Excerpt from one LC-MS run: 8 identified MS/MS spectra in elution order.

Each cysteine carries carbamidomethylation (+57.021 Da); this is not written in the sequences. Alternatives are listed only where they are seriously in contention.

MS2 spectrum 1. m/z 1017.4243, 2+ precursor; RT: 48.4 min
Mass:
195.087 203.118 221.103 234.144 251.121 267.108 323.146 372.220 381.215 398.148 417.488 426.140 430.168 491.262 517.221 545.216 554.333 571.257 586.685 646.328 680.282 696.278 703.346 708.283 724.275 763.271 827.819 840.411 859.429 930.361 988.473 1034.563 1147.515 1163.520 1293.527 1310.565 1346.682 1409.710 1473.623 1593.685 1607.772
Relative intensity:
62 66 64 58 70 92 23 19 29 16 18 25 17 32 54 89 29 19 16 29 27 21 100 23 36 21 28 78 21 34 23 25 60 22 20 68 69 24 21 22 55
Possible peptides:
1. FM[Oxidation]EHYYCFHGHQFSK: 99%
Modified residues: oxidation on M2 | Backbone bonds with an ion: 8 of 14
Assignments:
234.144	y2
323.146	int(GHQ)
381.215	y3
491.262	y4-H2O
646.328	y5
696.278	a5
703.346	y6
724.275	b5
840.411	y7
1147.515	y9
1293.527	y10-NH3
1310.565	y10
1473.623	y11
1593.685	y12-NH3

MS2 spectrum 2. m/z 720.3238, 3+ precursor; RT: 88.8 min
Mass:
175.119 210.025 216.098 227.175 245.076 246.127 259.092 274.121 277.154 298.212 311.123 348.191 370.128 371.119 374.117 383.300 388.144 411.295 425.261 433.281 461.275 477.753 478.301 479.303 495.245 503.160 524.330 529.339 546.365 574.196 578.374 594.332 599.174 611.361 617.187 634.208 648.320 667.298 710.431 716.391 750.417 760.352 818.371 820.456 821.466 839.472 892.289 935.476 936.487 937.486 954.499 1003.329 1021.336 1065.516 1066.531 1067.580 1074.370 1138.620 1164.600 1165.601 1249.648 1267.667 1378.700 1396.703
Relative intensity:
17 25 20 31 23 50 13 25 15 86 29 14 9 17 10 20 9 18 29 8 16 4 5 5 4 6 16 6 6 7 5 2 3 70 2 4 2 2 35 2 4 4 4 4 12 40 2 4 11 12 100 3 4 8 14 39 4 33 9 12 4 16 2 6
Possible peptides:
1. TNGDMDEEEAIDEVSVHLR: 99%
Modified residues: none | Backbone bonds with an ion: 14 of 18
Assignments:
175.119	y1
216.098	b2
245.076	int(DE)
259.092	int(EE)
371.119	b4-NH3
374.117	int(DEE)
388.144	b4
425.261	y3
477.753	y8^2
503.160	int(DEEE)
524.330	y4
594.332	y5-NH3
611.361	y5
617.187	b6-NH3
634.208	b6
710.431	y6
821.466	y7-H2O
839.472	y7
936.487	y8-H2O
937.486	y8-H2O+i
954.499	y8
1003.329	b9-H2O
1021.336	b9
1067.580	y9
1074.370	b10-H2O
1138.620	y10
1249.648	y11-H2O
1267.667	y11
1378.700	y12-H2O
1396.703	y12

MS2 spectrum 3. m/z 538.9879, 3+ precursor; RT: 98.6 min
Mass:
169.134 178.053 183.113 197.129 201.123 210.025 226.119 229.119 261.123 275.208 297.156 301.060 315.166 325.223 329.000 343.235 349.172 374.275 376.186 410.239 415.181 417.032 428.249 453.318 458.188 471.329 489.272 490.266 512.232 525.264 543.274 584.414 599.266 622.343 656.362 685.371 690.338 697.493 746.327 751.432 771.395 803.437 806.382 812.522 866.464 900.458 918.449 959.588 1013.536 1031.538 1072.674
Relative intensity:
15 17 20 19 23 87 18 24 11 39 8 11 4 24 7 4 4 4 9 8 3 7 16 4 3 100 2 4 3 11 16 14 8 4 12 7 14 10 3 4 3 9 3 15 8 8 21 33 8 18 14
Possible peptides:
1. LDADKIFDLLPVKK: 99%
Modified residues: none | Backbone bonds with an ion: 11 of 13
Assignments:
169.134	int(PV-CO)
197.129	int(PV)
201.123	a2
229.119	b2
275.208	y2
315.166	int(ADK)
325.223	int(PVK)
374.275	y3
376.186	int(IFD)
415.181	b4
428.249	int(ADKI)
453.318	y4-H2O
471.329	y4
489.272	int(IFDL)
525.264	b5-H2O
543.274	b5
584.414	y5
656.362	b6
697.493	y6
751.432	y13^2
803.437	b7
812.522	y7
900.458	b8-H2O
918.449	b8
959.588	y8
1013.536	b9-H2O
1031.538	b9
1072.674	y9

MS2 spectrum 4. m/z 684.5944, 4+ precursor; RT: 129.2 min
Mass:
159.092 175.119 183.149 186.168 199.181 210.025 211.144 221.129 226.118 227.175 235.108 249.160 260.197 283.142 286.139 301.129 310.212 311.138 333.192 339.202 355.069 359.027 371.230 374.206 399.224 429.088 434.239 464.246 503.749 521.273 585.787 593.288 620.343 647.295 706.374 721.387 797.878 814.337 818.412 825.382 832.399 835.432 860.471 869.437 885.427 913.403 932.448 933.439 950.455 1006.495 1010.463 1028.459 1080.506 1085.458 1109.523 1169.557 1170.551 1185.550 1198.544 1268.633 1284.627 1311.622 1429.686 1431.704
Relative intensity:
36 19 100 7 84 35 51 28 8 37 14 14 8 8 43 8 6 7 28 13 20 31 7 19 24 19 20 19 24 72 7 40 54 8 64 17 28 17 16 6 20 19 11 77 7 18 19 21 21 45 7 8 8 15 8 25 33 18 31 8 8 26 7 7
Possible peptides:
1. ILGDLVEDDHFGLITFDNTVSTWK: 90%
Modified residues: none | Backbone bonds with an ion: 10 of 23
Assignments:
159.092	W immonium
199.181	a2
227.175	b2
286.139	int(LGD)
333.192	y2
371.230	a4
399.224	b4
434.239	y3
521.273	y4
620.343	y5
721.387	y6
818.412	y7-NH3
835.432	y7
932.448	y8-H2O
933.439	y8-NH3
950.455	y8
1080.506	y9-NH3
1311.622	b12

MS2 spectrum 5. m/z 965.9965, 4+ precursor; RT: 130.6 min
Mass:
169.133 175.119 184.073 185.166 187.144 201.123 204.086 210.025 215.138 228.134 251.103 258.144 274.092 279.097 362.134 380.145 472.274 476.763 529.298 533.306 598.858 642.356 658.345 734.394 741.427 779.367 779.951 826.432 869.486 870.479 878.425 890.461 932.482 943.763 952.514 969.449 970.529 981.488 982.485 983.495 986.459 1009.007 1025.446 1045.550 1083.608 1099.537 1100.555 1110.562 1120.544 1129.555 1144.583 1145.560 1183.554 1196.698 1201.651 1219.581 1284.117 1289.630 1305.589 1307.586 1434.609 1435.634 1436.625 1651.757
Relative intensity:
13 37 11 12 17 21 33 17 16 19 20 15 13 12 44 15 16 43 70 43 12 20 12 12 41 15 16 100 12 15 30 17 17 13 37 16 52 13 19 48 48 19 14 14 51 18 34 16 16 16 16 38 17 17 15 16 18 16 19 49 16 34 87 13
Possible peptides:
1. GRIDTVVQTLLVEAEGTQETVSHNALLCPAEGPVEK: 90%
Modified residues: only the fixed ones | Backbone bonds with an ion: 13 of 35
Assignments:
258.144	y2-H2O
472.274	y4
476.763	b9-H2O^2
529.298	y5
533.306	b10-H2O^2
598.858	b11^2
642.356	b6
658.345	y6
741.427	b7
826.432	y8
869.486	b8
952.514	b9-H2O
969.449	y9-NH3
970.529	b9
986.459	y9
1083.608	b10
1099.537	y10
1183.554	y22^2
1196.698	b11

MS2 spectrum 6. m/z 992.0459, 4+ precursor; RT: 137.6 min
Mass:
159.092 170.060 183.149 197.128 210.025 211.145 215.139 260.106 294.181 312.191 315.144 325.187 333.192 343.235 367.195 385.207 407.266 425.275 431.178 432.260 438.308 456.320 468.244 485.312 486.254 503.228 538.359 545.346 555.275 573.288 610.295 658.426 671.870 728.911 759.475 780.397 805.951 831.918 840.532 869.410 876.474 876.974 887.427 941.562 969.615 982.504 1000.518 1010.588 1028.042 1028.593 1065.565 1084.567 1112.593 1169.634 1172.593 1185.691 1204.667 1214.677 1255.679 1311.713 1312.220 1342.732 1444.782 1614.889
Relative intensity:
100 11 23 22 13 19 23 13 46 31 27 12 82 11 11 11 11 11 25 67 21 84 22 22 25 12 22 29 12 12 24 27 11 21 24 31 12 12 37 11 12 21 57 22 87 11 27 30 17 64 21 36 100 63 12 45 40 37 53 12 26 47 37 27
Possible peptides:
1. KITLPSSITSWQITAIGLSNTHGICVSEPLTLIVWK at M+1: 90%
Modified residues: only the fixed ones | Backbone bonds with an ion: 19 of 35
Assignments:
159.092	W immonium
183.149	int(LP-CO)
197.128	int(IT-H2O)
211.145	int(LP)
215.139	int(IT)
260.106	int(CV)
312.191	b6-NH3^2
315.144	int(WQ)
333.192	y2
343.235	b3
385.207	int(LPSS)
425.275	int(ITLP)
432.260	y3
438.308	b4-H2O
456.320	b4
485.312	y8^2
486.254	int(PSSIT)
503.228	int(TSWQ)
538.359	int(PLTLI)
545.346	y4
573.288	int(PSSITS)
658.426	y5
671.870	b12^2
759.475	y6
805.951	b15-NH3^2
840.532	b8
876.474	y15^2
876.974	y15^2+i
941.562	b9
969.615	y8
1010.588	b10-H2O
1028.593	b10
1112.593	y20^2
1185.691	y10
1204.667	y22^2
1214.677	b11
1311.713	y24^2
1312.220	y24^2+i
1342.732	b12
1444.782	y12
1614.889	y14

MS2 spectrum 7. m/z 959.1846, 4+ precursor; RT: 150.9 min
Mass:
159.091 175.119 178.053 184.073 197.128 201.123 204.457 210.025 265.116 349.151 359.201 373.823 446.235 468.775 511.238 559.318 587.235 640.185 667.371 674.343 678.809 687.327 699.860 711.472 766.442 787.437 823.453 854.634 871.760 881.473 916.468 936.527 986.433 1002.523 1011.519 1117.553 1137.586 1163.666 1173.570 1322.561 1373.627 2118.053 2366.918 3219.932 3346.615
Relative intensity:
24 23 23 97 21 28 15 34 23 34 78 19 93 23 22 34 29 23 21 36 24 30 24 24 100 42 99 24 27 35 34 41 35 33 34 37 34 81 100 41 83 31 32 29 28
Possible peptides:
1. DLGWDNWVIYPESFTYVQCSPCNSQLDLSPSR: 90%
Modified residues: only the fixed ones | Backbone bonds with an ion: 10 of 31
Assignments:
159.091	W immonium
175.119	y1
201.123	a2
359.201	y3
446.235	y4
559.318	y5
587.235	b5
674.343	y6
678.809	y12-NH3^2
687.327	y12^2
787.437	y7
986.433	b8
1002.523	y9
1373.627	y12

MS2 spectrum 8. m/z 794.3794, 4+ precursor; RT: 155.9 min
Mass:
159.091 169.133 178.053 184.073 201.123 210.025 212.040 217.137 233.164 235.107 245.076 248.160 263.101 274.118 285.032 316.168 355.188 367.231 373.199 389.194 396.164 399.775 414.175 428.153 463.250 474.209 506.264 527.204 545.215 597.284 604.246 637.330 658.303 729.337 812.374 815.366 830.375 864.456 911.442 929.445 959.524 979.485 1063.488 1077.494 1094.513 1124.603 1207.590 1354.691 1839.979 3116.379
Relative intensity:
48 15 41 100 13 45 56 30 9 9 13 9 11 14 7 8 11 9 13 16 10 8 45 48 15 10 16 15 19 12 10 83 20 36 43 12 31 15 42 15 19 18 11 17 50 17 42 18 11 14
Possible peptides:
1. EFHMLATVFDENLSWFLDDNINQFTK: 90%
Modified residues: none | Backbone bonds with an ion: 12 of 25
Assignments:
159.091	W immonium
201.123	int(TV)
235.107	int(FD-CO)
245.076	int(DE)
248.160	y2
263.101	int(FD)
274.118	int(SW)
316.168	int(MLA)
396.164	b3-H2O
414.175	b3
506.264	y4-NH3
527.204	b4-H2O
545.215	b4
637.330	y5
658.303	b5
729.337	b6
812.374	b7-H2O
830.375	b7
864.456	y7
911.442	b8-H2O
929.445	b8
979.485	y8
1077.494	y9-NH3
1094.513	y9
1207.590	y10

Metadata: Species sampled: Salmo salar. Sample conditions: material: blood plasma. Proteins were subjected to digestion with trypsin. Measurements were performed with Q Exactive as the instrument.